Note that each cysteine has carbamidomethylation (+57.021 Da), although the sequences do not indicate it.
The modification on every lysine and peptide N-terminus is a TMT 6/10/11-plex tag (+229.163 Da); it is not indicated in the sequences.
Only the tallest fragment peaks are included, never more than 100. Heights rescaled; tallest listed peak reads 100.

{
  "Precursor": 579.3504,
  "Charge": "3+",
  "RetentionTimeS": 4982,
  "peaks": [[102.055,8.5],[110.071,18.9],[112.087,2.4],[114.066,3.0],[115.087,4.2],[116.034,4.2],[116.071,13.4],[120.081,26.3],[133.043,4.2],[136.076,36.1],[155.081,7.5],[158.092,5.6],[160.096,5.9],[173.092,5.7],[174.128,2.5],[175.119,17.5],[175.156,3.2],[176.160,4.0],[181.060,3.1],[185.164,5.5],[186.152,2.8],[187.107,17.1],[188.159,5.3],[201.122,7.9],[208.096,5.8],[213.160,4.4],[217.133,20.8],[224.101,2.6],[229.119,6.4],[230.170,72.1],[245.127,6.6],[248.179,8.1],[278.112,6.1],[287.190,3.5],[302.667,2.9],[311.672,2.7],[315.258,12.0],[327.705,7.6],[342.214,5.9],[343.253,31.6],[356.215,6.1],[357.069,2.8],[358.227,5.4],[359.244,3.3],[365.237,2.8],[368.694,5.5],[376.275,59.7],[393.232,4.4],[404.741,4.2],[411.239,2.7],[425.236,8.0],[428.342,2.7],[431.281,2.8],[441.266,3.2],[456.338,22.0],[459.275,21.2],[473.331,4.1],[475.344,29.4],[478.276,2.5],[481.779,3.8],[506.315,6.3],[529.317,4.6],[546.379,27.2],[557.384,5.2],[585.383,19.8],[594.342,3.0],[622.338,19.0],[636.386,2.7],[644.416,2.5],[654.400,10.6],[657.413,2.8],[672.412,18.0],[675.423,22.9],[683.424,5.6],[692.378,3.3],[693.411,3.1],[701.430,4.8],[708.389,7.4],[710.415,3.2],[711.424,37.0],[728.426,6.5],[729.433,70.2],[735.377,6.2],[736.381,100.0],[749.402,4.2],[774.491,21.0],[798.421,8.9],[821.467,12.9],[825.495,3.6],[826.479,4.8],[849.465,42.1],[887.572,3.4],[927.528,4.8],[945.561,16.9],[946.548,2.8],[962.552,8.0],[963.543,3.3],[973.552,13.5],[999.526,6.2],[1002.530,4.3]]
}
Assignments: 102.055 -> imm. E, 136.076 -> imm. Y, 230.170 -> cleaved tag, 287.190 -> b1, 358.227 -> b2, 359.244 -> y1-NH3, 376.275 -> y1, 431.281 -> a3, 441.266 -> b3-H2O, 459.275 -> b3, 475.344 -> y2, 546.379 -> y3, 594.342 -> a4, 622.338 -> b4, 657.413 -> y4-H2O, 675.423 -> y4, 708.389 -> a5, 736.381 -> b5, 774.491 -> y5, 821.467 -> a6, 849.465 -> b6, 887.572 -> y6, 962.552 -> b7
Candidate: GATYNIIVEAVK (firm, 99%)
PTMs: only the fixed ones | Calculated mass: 1735.0286 Da | Precursor error: +0.5 ppm | Matched intensity: 44% | Backbone bonds with an ion: 11 of 11 | Observed mass: 1735.029 Da | Order not shown by the fragments: none

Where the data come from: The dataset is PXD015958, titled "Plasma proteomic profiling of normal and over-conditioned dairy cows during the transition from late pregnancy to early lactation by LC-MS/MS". Derived from Bos taurus. Sample details: strain: Holstein; material: blood plasma. Enzymatic digestion was performed using trypsin. Spectra from Q Exactive Plus.